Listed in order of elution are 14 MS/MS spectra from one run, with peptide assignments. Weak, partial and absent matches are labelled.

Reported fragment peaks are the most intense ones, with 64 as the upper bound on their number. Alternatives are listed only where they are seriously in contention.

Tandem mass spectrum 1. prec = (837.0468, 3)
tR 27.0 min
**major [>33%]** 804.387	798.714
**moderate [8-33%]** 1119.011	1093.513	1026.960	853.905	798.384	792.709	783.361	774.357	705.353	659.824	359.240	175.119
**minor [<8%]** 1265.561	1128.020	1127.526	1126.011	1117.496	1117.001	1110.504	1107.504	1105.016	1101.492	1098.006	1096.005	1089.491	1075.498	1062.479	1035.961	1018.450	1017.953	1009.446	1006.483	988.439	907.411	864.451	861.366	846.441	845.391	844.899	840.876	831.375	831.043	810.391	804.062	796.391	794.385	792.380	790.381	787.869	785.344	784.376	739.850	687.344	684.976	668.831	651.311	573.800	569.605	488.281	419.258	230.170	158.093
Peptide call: [TMTpro]-NS[Phospho]SRDSGRGDSVSDSGSDALR
Posterior probability: 60%
Could also be: [TMTpro]-NSS[Phospho]RDSGRGDSVSDSGSDALR (20%); [TMTpro]-NSSRDS[Phospho]GRGDSVSDSGSDALR (15%)
Ion assignments for the leading candidate: 175.119 [y(1)], 359.240 [y(3)], 705.353 [y(7)], 907.411 [y(9)], 1006.483 [y(10)], 1093.513 [y(11)], 1265.561 [y(13)], 739.850 [y(15)²⁺], 783.361 [y(16)²⁺], 840.876 [y(17)²⁺], 419.258 [b(1)], 158.093 [y(1)-NH3], 687.344 [y(7)-H2O], 1075.498 [y(11)-H2O], 774.357 [y(16)-H2O²⁺], 488.281 [b(2)-H3PO4], 846.441 [b(5)-H3PO4], 573.800 [b(8)-H3PO4²⁺], 659.824 [b(10)-H3PO4²⁺], 796.391 [b(13)-H3PO4²⁺], 853.905 [b(14)-H3PO4²⁺], 1026.960 [b(18)-H3PO4²⁺], 1062.479 [b(19)-H3PO4²⁺], 804.387 [parent-H3PO4³⁺], 831.043 [parent-H2O³⁺], 831.375 [parent-NH3³⁺]

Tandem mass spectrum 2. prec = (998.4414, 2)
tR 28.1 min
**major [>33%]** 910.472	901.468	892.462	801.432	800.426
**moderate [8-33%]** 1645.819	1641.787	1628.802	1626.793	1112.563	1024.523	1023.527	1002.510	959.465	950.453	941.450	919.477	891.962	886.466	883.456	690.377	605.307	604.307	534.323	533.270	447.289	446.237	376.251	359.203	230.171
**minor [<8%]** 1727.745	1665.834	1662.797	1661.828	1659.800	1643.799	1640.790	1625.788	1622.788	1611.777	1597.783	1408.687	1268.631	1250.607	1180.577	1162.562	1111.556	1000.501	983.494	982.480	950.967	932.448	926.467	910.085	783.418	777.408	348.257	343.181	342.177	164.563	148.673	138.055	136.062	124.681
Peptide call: [TMTpro]-AASSSS[Phospho]PGS[Phospho]PVASSPSR
Posterior probability: 55%
Could also be: [TMTpro]-AASSS[Phospho]SPGS[Phospho]PVASSPSR (25%); [TMTpro]-AASS[Phospho]SSPGS[Phospho]PVASSPSR (15%)
Ion assignments for the leading candidate: 359.203 [y(3)], 446.237 [y(4)], 533.270 [y(5)], 604.307 [y(6)], 800.426 [y(8)], 376.251 [b(1)], 447.289 [b(2)], 534.323 [b(3)], 342.177 [y(3)-NH3], 926.467 [y(10)-H3PO4], 1023.527 [y(11)-H3PO4], 690.377 [b(5)-H2O], 777.408 [b(6)-H3PO4], 348.257 [a(1)]

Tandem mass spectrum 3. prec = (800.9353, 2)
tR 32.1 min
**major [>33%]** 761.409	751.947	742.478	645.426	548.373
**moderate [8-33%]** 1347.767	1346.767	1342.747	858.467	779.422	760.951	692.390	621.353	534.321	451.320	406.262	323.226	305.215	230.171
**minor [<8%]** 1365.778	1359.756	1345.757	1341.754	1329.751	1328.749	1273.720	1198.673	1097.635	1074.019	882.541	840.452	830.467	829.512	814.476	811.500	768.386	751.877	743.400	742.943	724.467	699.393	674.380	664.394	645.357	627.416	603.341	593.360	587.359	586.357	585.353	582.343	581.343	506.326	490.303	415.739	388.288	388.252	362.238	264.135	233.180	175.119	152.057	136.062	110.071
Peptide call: [TMTpro]-TQSAS[Phospho]PPPK[TMTpro]
Posterior probability: 99%
Mass error: +2.6 ppm
Order not shown by the fragments: none
Ion assignments: 451.320 [y(1)], 548.373 [y(2)], 645.426 [y(3)], 742.478 [y(4)], 406.262 [b(1)], 534.321 [b(2)], 621.353 [b(3)], 692.390 [b(4)], 627.416 [y(3)-H2O], 724.467 [y(4)-H2O], 811.500 [y(5)-H3PO4], 882.541 [y(6)-H3PO4], 1097.635 [y(8)-H3PO4], 603.341 [b(3)-H2O], 674.380 [b(4)-H2O], 761.409 [b(5)-H3PO4], 858.467 [b(6)-H3PO4], 506.326 [a(2)], 593.360 [a(3)], 664.394 [a(4)], 751.947 [parent-H3PO4²⁺], 305.215 [tag ion]

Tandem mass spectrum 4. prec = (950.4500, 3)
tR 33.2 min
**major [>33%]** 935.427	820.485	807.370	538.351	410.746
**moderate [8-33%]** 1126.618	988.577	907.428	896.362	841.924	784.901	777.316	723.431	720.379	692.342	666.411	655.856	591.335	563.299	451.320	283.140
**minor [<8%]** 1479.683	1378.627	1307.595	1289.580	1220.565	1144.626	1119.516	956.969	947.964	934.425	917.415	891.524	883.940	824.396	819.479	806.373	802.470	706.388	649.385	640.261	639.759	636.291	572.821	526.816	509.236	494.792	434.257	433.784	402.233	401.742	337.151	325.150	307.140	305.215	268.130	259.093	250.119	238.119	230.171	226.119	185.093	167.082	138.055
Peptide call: [TMTpro]-EEEDQPSTSATQSS[Phospho]PAPGQSK[TMTpro]
Posterior probability: 80%
Could also be: [TMTpro]-EEEDQPSTSATQS[Phospho]SPAPGQSK[TMTpro] (15%)
Ion assignments for the leading candidate: 451.320 [y(1)], 538.351 [y(2)], 666.411 [y(3)], 723.431 [y(4)], 820.485 [y(5)], 410.746 [y(5)²⁺], 891.524 [y(6)], 988.577 [y(7)], 494.792 [y(7)²⁺], 434.257 [b(1)], 563.299 [b(2)], 692.342 [b(3)], 807.370 [b(4)], 935.427 [b(5)], 1119.516 [b(7)], 1220.565 [b(8)], 1307.595 [b(9)], 1378.627 [b(10)], 1479.683 [b(11)], 649.385 [y(3)-NH3], 802.470 [y(5)-H2O], 401.742 [y(5)-H2O²⁺], 402.233 [y(5)-NH3²⁺], 1144.626 [y(9)-H3PO4], 572.821 [y(9)-H3PO4²⁺], 917.415 [b(5)-H2O], 1289.580 [b(9)-H2O], 907.428 [a(5)], 167.082 [internal PS-H2O], 185.093 [internal PS], 226.119 [internal QP], 259.093 [internal EE], 283.140 [internal PGQ], 305.215 [tag ion]

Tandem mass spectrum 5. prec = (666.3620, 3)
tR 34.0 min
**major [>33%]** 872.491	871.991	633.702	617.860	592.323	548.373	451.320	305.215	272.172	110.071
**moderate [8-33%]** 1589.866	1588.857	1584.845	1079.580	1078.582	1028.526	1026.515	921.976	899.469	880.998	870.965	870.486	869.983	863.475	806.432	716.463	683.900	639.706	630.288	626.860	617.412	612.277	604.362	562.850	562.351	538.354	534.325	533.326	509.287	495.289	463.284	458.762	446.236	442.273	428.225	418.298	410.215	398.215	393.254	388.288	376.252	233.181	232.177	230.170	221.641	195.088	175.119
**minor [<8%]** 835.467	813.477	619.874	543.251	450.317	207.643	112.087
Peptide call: [TMTpro]-ASAPERTPS[Phospho]PAPK[TMTpro]
Posterior probability: 98%
Mass error: +0.1 ppm
Order not shown by the fragments: P4-R6, P8-S9, P10-A11
Ion assignments: 451.320 [y(1)], 548.373 [y(2)], 716.463 [y(4)], 376.252 [b(1)], 463.284 [b(2)], 534.325 [b(3)], 458.762 [b(6)²⁺], 509.287 [b(7)²⁺], 592.323 [b(9)-H3PO4²⁺], 633.702 [parent-H3PO4³⁺], 112.087 [imm R-NH3], 305.215 [tag ion]

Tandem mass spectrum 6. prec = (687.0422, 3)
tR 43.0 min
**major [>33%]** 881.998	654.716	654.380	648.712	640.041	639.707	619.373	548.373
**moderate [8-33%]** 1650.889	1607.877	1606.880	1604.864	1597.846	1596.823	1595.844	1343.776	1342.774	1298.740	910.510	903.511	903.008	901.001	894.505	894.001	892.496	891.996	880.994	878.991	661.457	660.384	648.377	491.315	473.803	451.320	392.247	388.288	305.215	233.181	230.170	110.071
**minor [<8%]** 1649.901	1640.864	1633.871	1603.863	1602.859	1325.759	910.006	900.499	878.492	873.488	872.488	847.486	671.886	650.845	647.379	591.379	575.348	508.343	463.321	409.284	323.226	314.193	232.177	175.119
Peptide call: [TMTpro]-SVQPTS[Phospho]EERIPK[TMTpro]
Posterior probability: 60%
Could also be: [TMTpro]-SVQPT[Phospho]SEERIPK[TMTpro] (40%)
Ion assignments for the leading candidate: 451.320 [y(1)], 548.373 [y(2)], 661.457 [y(3)], 409.284 [y(4)²⁺], 473.803 [y(5)²⁺], 392.247 [b(1)], 491.315 [b(2)], 619.373 [b(3)], 1342.774 [y(9)-H3PO4], 671.886 [y(9)-H3PO4²⁺], 650.845 [b(9)-H3PO4²⁺], 463.321 [a(2)], 591.379 [a(3)], 654.380 [parent-H3PO4³⁺], 305.215 [tag ion], 654.716 [parent-H3PO4³⁺+i], 1343.776 [y(9)-H3PO4+i]

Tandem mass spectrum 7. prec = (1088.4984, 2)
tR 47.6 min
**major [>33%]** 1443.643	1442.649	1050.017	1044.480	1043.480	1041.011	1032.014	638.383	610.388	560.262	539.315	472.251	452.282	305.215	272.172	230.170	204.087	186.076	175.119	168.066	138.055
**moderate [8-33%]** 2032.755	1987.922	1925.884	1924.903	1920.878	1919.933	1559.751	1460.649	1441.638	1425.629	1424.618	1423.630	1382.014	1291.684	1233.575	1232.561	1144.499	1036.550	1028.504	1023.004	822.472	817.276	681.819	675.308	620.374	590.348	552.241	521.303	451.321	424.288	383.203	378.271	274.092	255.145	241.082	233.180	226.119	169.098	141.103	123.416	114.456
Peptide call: [TMTpro]-FSVPSGSS[Phospho]PGSQSDAEPR
Posterior probability: 65%
Could also be: [TMTpro]-FSVPSGS[Phospho]SPGSQSDAEPR (20%); [TMTpro]-FSVPS[Phospho]GSSPGSQSDAEPR (5%)
Ion assignments for the leading candidate: 175.119 [y(1)], 272.172 [y(2)], 472.251 [y(4)], 1043.480 [y(10)], 452.282 [b(1)], 539.315 [b(2)], 638.383 [b(3)], 822.472 [b(5)], 255.145 [y(2)-NH3], 383.203 [y(3)-H2O], 521.303 [b(2)-H2O], 620.374 [b(3)-H2O], 424.288 [a(1)], 610.388 [a(3)], 305.215 [tag ion]

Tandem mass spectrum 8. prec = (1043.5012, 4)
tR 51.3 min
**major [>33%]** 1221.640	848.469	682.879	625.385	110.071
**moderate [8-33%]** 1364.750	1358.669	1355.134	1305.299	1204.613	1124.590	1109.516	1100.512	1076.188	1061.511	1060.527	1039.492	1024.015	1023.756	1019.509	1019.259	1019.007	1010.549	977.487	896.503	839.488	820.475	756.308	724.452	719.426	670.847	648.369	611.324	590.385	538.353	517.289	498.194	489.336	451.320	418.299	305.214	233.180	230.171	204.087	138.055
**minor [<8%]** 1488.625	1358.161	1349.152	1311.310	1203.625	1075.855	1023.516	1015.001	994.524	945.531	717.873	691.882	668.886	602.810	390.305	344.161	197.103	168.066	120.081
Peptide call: [TMTpro]-LATEEPPPRS[Phospho]PPESESEPYTFSHPNNGDVSSK[TMTpro]
Posterior probability: 98%
Mass error: +1.0 ppm
Order not shown by the fragments: P6-R9, P11-E17, P18-H23
Ion assignments: 451.320 [y(1)], 538.353 [y(2)], 625.385 [y(3)], 724.452 [y(4)], 839.488 [y(5)], 896.503 [y(6)], 1010.549 [y(7)], 1124.590 [y(8)], 1221.640 [y(9)], 611.324 [y(9)²⁺], 977.487 [y(15)²⁺], 1355.134 [y(22)²⁺], 418.299 [b(1)], 489.336 [b(2)], 590.385 [b(3)], 719.426 [b(4)], 848.469 [b(5)], 648.369 [b(9)²⁺], 1109.516 [b(17)²⁺], 1203.625 [y(9)-H2O], 1204.613 [y(9)-NH3], 602.810 [y(9)-NH3²⁺], 670.847 [y(10)-H2O²⁺], 1364.750 [b(10)-H3PO4], 682.879 [b(10)-H3PO4²⁺], 1060.527 [b(17)-H3PO4²⁺], 1100.512 [b(17)-H2O²⁺], 1358.161 [b(22)-H3PO4²⁺], 390.305 [a(1)], 820.475 [a(5)], 1019.007 [parent-H3PO4⁴⁺], 498.194 [internal PNNGD], 110.071 [imm H], 120.081 [imm F], 305.214 [tag ion], 1019.259 [parent-H3PO4⁴⁺+i], 1019.509 [parent-H3PO4⁴⁺+2i], 1358.669 [b(22)-H3PO4²⁺+i]

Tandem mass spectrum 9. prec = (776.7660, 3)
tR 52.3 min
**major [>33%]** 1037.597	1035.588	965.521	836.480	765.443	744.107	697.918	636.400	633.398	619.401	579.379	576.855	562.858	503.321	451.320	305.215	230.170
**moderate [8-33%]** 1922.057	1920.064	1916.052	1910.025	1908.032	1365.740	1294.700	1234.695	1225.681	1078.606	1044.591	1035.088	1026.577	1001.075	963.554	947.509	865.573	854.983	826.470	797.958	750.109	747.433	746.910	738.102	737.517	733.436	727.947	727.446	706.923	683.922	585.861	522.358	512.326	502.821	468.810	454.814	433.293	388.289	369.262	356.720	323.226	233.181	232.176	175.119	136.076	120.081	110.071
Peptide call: [TMTpro]-K[TMTpro]QAS[Phospho]FLEAEGGAK[TMTpro]
Posterior probability: 99%
Mass error: +2.3 ppm
Order not shown by the fragments: none
Ion assignments: 451.320 [y(1)], 522.358 [y(2)], 579.379 [y(3)], 636.400 [y(4)], 765.443 [y(5)], 836.480 [y(6)], 965.521 [y(7)], 1078.606 [y(8)], 1225.681 [y(9)], 737.517 [b(1)], 369.262 [b(1)²⁺], 865.573 [b(2)], 433.293 [b(2)²⁺], 468.810 [b(3)²⁺], 746.910 [b(7)²⁺], 747.433 [y(5)-H2O], 947.509 [y(7)-H2O], 1294.700 [y(10)-H3PO4], 1365.740 [y(11)-H3PO4], 503.321 [b(4)-H3PO4²⁺], 576.855 [b(5)-H3PO4²⁺], 633.398 [b(6)-H3PO4²⁺], 697.918 [b(7)-H3PO4²⁺], 733.436 [b(8)-H3PO4²⁺], 797.958 [b(9)-H3PO4²⁺], 826.470 [b(10)-H3PO4²⁺], 854.983 [b(11)-H3PO4²⁺], 744.107 [parent-H3PO4³⁺], 120.081 [imm F], 305.215 [tag ion]

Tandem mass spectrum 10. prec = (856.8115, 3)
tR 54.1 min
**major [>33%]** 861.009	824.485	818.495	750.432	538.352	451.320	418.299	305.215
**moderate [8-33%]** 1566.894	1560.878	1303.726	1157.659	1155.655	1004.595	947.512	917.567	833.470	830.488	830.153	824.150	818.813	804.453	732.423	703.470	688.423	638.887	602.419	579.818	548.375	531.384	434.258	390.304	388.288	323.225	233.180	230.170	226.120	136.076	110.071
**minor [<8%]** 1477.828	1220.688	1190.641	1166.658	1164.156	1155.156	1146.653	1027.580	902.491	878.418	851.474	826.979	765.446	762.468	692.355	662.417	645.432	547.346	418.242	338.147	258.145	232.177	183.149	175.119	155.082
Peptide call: [TMTpro]-ILATDVSSK[TMTpro]NT[Phospho]PDSK[TMTpro]
Posterior probability: 98%
Mass error: +3.8 ppm
Order not shown by the fragments: S8-K9, N10-T11, P12-D13
Ion assignments: 451.320 [y(1)], 538.352 [y(2)], 750.432 [y(4)], 418.299 [b(1)], 531.384 [b(2)], 602.419 [b(3)], 703.470 [b(4)], 818.495 [b(5)], 917.567 [b(6)], 1004.595 [b(7)], 762.468 [b(9)²⁺], 732.423 [y(4)-H2O], 833.470 [y(5)-H3PO4], 947.512 [y(6)-H3PO4], 826.979 [y(10)-H3PO4²⁺], 861.009 [b(11)-H3PO4²⁺], 390.304 [a(1)], 824.150 [parent-H3PO4³⁺], 305.215 [tag ion], 824.485 [parent-H3PO4³⁺+i]

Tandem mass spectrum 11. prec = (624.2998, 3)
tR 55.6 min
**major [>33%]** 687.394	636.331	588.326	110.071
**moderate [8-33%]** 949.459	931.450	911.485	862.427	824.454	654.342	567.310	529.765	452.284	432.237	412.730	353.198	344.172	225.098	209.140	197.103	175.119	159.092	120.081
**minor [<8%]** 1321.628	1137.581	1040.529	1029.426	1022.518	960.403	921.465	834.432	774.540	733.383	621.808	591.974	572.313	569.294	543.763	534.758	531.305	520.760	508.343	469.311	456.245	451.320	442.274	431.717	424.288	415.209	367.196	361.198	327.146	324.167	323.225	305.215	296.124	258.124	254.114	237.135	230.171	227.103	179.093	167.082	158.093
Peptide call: [TMTpro]-FDS[Phospho]PESHVGVAWR
Posterior probability: 99%
Mass error: +2.1 ppm
Order not shown by the fragments: none
Ion assignments: 175.119 [y(1)], 361.198 [y(2)], 432.237 [y(3)], 531.305 [y(4)], 588.326 [y(5)], 687.394 [y(6)], 824.454 [y(7)], 412.730 [y(7)²⁺], 911.485 [y(8)], 456.245 [y(8)²⁺], 1040.529 [y(9)], 1137.581 [y(10)], 569.294 [y(10)²⁺], 452.284 [b(1)], 567.310 [b(2)], 960.403 [b(5)], 158.093 [y(1)-NH3], 344.172 [y(2)-NH3], 415.209 [y(3)-NH3], 1022.518 [y(9)-H2O], 1321.628 [y(12)-H3PO4], 636.331 [b(3)-H3PO4], 733.383 [b(4)-H3PO4], 862.427 [b(5)-H3PO4], 949.459 [b(6)-H3PO4], 1029.426 [b(6)-H2O], 543.763 [b(7)-H3PO4²⁺], 621.808 [b(9)-H3PO4²⁺], 424.288 [a(1)], 197.103 [internal SH-CO], 209.140 [internal HV-CO], 225.098 [internal SH], 227.103 [internal PE], 237.135 [internal HV], 258.124 [internal AW], 324.167 [internal SHV], 110.071 [imm H], 120.081 [imm F], 159.092 [imm W], 305.215 [tag ion]

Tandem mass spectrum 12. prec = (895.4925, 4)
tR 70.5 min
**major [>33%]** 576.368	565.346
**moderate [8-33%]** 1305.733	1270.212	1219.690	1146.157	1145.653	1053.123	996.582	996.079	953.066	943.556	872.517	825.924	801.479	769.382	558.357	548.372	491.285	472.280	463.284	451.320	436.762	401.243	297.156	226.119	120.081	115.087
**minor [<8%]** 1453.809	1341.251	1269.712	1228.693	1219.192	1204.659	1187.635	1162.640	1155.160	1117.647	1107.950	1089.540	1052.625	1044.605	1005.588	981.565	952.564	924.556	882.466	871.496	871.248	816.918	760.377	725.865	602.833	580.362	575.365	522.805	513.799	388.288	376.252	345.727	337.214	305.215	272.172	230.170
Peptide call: [TMTpro]-ASLPQAATFGELSGPLK[TMTpro]PGS[Phospho]PYRPPVPR
Posterior probability: 99%
Mass error: +2.8 ppm
Order not shown by the fragments: P4-Q5, F9-S20, P21-R23, P24-V26, P27-R28
Ion assignments: 272.172 [y(2)], 565.346 [y(5)], 981.565 [y(8)], 491.285 [y(8)²⁺], 376.252 [b(1)], 463.284 [b(2)], 576.368 [b(3)], 801.479 [b(5)], 872.517 [b(6)], 943.556 [b(7)], 1044.605 [b(8)], 1204.659 [y(11)-H3PO4], 602.833 [y(11)-H3PO4²⁺], 952.564 [y(15)-H3PO4²⁺], 996.079 [y(16)-H3PO4²⁺], 1052.625 [y(17)-H3PO4²⁺], 1145.653 [y(19)-H3PO4²⁺], 1219.192 [y(20)-H3PO4²⁺], 1269.712 [y(21)-H3PO4²⁺], 558.357 [b(3)-H2O], 548.372 [a(3)], 226.119 [internal PQ], 297.156 [internal PQA], 120.081 [imm F], 305.215 [tag ion], 953.066 [y(15)-H3PO4²⁺+i], 996.582 [y(16)-H3PO4²⁺+i], 1053.123 [y(17)-H3PO4²⁺+i], 1146.157 [y(19)-H3PO4²⁺+i], 1219.690 [y(20)-H3PO4²⁺+i]

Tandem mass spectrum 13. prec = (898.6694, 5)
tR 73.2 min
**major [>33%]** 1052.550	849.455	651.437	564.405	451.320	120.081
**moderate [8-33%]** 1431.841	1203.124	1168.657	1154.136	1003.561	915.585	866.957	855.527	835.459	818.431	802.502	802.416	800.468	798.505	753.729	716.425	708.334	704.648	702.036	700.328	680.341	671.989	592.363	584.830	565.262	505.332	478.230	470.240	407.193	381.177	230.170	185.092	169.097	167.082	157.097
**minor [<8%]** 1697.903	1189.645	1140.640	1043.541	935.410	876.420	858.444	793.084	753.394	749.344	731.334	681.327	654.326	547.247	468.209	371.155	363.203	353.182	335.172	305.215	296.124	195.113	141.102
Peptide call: [TMTpro]-SLSPILPGRHS[Phospho]PAPPPDPGFPAPSPPPADSPSEGFSLK[TMTpro]
Posterior probability: 90%
Mass error: +2.0 ppm
Order not shown by the fragments: S1-L2, P4-I5, P7-A13, P14-D17, P18-G19, P21-A22, P23-S24, P26-S30, P31-E33
Ion assignments: 451.320 [y(1)], 564.405 [y(2)], 651.437 [y(3)], 798.505 [y(4)], 855.527 [y(5)], 1168.657 [y(8)], 584.830 [y(8)²⁺], 818.431 [y(13)²⁺], 866.957 [y(14)²⁺], 505.332 [b(2)], 592.363 [b(3)], 802.502 [b(5)], 915.585 [b(6)], 1697.903 [b(13)], 849.455 [b(13)²⁺], 1052.550 [b(17)²⁺], 702.036 [b(17)³⁺], 753.394 [b(19)³⁺], 1203.124 [b(20)²⁺], 802.416 [b(20)³⁺], 858.444 [b(22)³⁺], 1431.841 [b(11)-H3PO4], 716.425 [b(11)-H3PO4²⁺], 800.468 [b(13)-H3PO4²⁺], 1003.561 [b(17)-H3PO4²⁺], 1043.541 [b(17)-H2O²⁺], 1154.136 [b(20)-H3PO4²⁺], 141.102 [internal PA-CO], 157.097 [internal SP-CO], 167.082 [internal SP-H2O], 169.097 [internal PA], 185.092 [internal SP], 195.113 [internal PP], 353.182 [internal PAPS], 363.203 [internal PAPP], 371.155 [internal PADS], 381.177 [internal PPAD], 407.193 [internal PPPD], 468.209 [internal PPADS], 470.240 [internal PGFPA], 478.230 [internal PPPAD], 565.262 [internal PPPADS], 120.081 [imm F], 305.215 [tag ion], 753.729 [b(19)³⁺+i]

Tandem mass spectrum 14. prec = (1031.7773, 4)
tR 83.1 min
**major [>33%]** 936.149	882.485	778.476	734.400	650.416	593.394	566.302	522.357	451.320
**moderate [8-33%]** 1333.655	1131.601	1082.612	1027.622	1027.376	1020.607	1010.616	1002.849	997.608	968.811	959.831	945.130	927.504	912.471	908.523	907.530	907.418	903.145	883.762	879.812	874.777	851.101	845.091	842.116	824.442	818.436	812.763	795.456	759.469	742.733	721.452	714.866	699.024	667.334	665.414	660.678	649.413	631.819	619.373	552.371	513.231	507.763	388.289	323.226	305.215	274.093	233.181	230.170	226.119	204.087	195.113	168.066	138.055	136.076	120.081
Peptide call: [TMTpro]-NK[TMTpro]S[Phospho]EDS[Phospho]TK[TMTpro]DDIDLDALAAEIEGAGAAK[TMTpro]
Posterior probability: 60%
Could also be: [TMTpro]-NK[TMTpro]S[Phospho]EDST[Phospho]K[TMTpro]DDIDLDALAAEIEGAGAAK[TMTpro] (30%)
Ion assignments for the leading candidate: 451.320 [y(1)], 522.357 [y(2)], 593.394 [y(3)], 650.416 [y(4)], 721.452 [y(5)], 778.476 [y(6)], 1020.607 [y(8)], 631.819 [b(5)²⁺], 883.762 [b(14)³⁺], 945.130 [b(16)³⁺], 968.811 [b(17)³⁺], 305.215 [tag ion]

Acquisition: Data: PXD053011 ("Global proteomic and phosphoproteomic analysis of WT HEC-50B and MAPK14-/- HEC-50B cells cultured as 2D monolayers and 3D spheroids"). Organism(s): Homo sapiens. Conditions of this sample: strain: HEC-50B; material: cells; time: 12 days culture; extract: phosphopeptides (Fe-NTA enrichment); mixed conditions: wild type and MAPK14 knockout, 2D monolayer and 3D spheroid; fraction: 3. Peptides were generated by digestion with trypsin. Peptides were fragmented with HCD and the spectra were recorded on Orbitrap Exploris 480.